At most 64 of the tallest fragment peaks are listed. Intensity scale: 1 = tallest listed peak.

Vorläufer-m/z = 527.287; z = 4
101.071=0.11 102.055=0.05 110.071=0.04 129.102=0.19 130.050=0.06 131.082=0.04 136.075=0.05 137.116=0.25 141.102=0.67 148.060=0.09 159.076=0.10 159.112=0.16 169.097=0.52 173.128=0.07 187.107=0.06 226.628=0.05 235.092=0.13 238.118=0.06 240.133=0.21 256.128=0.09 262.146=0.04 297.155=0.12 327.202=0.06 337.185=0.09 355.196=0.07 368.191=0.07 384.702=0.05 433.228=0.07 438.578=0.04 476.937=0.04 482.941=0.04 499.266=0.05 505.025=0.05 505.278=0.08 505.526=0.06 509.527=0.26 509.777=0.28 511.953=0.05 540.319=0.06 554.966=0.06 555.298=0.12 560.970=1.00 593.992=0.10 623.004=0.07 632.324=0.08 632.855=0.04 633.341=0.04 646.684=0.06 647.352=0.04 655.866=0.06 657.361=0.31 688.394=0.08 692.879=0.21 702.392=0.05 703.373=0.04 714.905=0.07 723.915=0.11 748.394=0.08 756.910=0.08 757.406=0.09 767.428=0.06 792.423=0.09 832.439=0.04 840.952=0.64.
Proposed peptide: APASVPAQAPKRTQAPTKASE [99%]
Formula: C90H152N28O30
Monoisotopic mass: 2105.1229 Da
Matched intensity: 76%
Cleavages seen: 13 of 20
Observed mass: 2105.119 Da
Order not shown by the fragments: P10-Q14, P16-A19
Labelled peaks:
101.071  imm Q
102.055  imm E
130.050  y1-18
131.082  AS-28 internal
141.102  a2
148.060  y1
159.076  AS internal
159.112  SV-28 internal
169.097  b2
187.107  SV internal
235.092  y2
238.118  PAS-18 internal
240.133  b3
256.128  PAS internal
297.155  PAQ internal
327.202  PTK internal
355.196  PASV internal
368.191  PAQA internal
438.578  y12^3+
505.278  b6-18
509.527  y20^4+
509.777  y20^4+ 13C
560.970  y16^3+
593.992  y17^3+
623.004  y18^3+
632.324  y6
646.684  y19^3+
657.361  y12^2+
692.879  y13^2+
702.392  b14^2+
748.394  y14-17^2+
756.910  y14^2+
757.406  y14^2+ 13C
792.423  y15^2+
832.439  y16-17^2+
840.952  y16^2+

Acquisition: The sample was taken from Homo sapiens. Sample details: material: cell lysate; method: SILAC, Q Exactive; silac pair: MCF-10A vs MCF-7. Peptide fragmentation: HCD.